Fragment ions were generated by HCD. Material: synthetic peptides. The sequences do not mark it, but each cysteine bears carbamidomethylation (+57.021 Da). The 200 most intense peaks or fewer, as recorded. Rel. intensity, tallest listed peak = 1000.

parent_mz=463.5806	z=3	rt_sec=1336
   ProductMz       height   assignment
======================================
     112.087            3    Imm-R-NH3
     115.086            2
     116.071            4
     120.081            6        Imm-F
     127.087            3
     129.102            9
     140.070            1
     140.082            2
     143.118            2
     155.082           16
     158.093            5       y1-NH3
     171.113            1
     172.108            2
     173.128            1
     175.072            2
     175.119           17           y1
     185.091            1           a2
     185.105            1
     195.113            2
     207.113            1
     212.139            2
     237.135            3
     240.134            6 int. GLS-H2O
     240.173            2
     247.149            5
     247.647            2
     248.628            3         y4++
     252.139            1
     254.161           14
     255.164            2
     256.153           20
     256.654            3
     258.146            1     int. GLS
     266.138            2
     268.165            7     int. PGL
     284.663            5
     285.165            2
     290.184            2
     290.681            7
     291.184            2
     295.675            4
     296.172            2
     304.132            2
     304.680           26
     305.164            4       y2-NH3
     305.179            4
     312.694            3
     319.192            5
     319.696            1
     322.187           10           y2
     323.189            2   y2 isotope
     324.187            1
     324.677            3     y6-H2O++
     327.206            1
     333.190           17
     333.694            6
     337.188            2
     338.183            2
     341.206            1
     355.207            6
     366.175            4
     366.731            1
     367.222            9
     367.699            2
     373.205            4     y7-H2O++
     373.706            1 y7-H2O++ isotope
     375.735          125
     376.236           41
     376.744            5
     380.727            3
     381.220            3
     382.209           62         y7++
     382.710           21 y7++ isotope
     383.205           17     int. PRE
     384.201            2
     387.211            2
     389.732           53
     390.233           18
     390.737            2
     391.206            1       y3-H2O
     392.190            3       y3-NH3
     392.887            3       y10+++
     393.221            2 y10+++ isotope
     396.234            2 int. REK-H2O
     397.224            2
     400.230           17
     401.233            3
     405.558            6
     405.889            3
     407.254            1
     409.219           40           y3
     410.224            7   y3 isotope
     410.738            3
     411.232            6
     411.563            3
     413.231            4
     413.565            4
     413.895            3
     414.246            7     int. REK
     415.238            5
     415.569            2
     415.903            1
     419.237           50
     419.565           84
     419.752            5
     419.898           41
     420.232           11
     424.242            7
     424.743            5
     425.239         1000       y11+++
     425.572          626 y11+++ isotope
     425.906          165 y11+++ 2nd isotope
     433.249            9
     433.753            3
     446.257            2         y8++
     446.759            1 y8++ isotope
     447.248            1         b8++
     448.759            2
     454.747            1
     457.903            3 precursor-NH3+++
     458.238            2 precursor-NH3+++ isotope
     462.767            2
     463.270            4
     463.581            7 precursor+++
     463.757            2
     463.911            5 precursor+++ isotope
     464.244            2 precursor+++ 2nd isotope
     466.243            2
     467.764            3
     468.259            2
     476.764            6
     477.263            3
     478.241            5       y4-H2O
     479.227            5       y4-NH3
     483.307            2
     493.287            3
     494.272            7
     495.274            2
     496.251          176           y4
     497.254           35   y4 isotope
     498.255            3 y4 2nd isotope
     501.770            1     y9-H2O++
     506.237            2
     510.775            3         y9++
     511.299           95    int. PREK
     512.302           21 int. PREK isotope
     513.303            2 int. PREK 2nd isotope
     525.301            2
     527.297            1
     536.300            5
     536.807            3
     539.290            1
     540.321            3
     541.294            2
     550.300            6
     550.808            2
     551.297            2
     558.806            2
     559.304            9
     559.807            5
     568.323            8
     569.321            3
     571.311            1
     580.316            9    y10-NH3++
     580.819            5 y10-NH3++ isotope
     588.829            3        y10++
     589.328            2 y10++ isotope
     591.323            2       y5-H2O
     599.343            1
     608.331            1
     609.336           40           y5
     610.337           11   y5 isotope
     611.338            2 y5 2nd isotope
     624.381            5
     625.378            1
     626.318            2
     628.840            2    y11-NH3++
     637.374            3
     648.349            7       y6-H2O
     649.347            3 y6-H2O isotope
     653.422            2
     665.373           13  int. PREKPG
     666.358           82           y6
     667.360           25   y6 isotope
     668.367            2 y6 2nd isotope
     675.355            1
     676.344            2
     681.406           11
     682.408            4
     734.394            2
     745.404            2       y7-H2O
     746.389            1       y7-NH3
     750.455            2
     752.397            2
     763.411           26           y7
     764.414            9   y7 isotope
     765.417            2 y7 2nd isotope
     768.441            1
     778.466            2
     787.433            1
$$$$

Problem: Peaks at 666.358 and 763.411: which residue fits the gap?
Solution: The residue mass of proline (P) is 97.053, which matches the gap of 97.053.

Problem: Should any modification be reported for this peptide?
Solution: No modifications to list.

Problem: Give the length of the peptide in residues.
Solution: The peptide is 12 residues long.

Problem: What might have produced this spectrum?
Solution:
1. DPREKPGLSSFR (confidence 99%)